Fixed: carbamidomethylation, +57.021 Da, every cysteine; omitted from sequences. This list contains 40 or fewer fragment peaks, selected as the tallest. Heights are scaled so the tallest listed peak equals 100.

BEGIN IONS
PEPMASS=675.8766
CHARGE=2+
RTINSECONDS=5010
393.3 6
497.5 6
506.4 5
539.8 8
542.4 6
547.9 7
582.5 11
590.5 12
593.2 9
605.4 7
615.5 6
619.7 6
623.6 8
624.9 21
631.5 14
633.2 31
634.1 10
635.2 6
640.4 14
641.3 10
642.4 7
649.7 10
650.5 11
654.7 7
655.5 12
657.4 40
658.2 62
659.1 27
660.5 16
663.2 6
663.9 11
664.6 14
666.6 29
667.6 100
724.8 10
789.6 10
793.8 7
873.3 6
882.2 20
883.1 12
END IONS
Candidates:
#1 LYDAVAVLLSMR	fairly confident
Mods: none; Calculated monoisotopic mass: 1349.7377 Da; Explained intensity: 12%; Bond coverage: 4 of 11; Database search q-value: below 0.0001; Protein match: Lanosterol synthase (Lss, P48450); Precursor neutral mass: 1349.739 Da; Order not shown by the fragments: L1-V5, V7-L8, S10-R12
Labelled peaks: 633.2 b6+; 634.1 b6+ M+1; 789.6 y7+; 605.4 a6+; 393.3 y3+; 615.5 b6-H2O+; 506.4 y4+

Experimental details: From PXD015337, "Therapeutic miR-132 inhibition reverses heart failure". The biological source of the sample is Rattus norvegicus. Experimental condition: material: neonatal rat cardiomyocytes, membrane protein fraction. Peptides were generated by digestion with trypsin. Measurements were performed with Orbitrap Fusion Lumos as the instrument. The fragment scans are low resolution (about ±0.5 m/z).